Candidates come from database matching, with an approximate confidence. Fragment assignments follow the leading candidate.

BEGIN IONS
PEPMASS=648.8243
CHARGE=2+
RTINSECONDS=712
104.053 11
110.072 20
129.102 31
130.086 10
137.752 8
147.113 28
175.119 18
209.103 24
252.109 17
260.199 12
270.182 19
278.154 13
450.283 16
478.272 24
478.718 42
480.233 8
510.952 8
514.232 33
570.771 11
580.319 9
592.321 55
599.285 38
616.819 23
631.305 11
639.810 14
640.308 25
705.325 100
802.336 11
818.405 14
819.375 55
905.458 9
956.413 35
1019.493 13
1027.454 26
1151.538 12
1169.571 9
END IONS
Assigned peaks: 147.113 is y1+ +K, 278.154 is y2+ +M, 705.325 is y6+, 819.375 is y7+ +N, 956.413 is y8+ +H, 478.718 is y8++, 1027.454 is y9+ +A, 514.232 is y9++, 570.771 is y10++ +I, 599.285 is y11++ +G, 270.182 is b3+ +VGI, 478.272 is b5+ +AH, 592.321 is b6+ +N, 818.405 is b8+ +PE, 905.458 is b9+ +S, 1019.493 is b10+ +N, 130.086 is y1-NH3+, 802.336 is y7-NH3+, 129.102 is a2+, 450.283 is a5+, 639.810 is precursor-H2O++, 640.308 is precursor-NH3++, 209.103 is int(AH), 252.109 is int(HN), 104.053 is immonium M, 110.072 is immonium H
Proposed peptide: VGIAHNPESNMK 0.99
Modifications: none; Mass error: +3.7 ppm; Source protein: 5-methylthioadenosine/S-adenosylhomocysteine deaminase (mtaD, A0A1M6EJ89); Protein positions: 266-277; Neutral mass: 1295.634 Da; Order taken from the database: P7-E8

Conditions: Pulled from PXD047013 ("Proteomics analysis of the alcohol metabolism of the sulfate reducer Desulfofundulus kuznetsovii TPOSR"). The biological source of the sample is Desulfofundulus sp. TPOSR. Sample conditions: strain: TPOSR (DSM 110707); genome: GCF_011393055.1; material: cells; treatment: lactate (20 mM) as electron donor; time: mid-exponential phase. Enzyme used for proteolysis: trypsin. Instrument used: Orbitrap Exploris 480. Fragmentation used: HCD.